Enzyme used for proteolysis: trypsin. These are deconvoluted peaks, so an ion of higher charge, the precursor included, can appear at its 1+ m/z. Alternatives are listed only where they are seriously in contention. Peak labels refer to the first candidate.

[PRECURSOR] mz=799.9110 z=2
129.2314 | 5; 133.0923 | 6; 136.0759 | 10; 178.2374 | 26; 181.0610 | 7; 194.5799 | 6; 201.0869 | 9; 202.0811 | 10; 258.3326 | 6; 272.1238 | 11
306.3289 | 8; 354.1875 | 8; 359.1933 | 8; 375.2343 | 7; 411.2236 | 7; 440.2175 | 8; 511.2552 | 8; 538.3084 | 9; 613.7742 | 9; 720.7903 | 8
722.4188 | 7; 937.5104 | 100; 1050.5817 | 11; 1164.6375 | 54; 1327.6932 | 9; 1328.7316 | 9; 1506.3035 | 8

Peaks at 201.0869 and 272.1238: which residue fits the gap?
The gap equals 71.0369 and corresponds to alanine (A), which has a residue mass of 71.0371.

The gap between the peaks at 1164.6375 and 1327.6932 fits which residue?
The separation is 163.0557, consistent with tyrosine (Y) at residue mass 163.0633.

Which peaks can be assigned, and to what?
y3 +SIR (375.23), y6 +LAY (722.42), y8 +TN (937.51), y10 +NI (1164.64), y11 +Y (1327.69), b2 +EA (201.09), b3 +A (272.12), imm Y (136.08)

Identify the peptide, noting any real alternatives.
EAAYNITNLAYSIR
How sure: 0.99
Lower-ranked matches: nothing close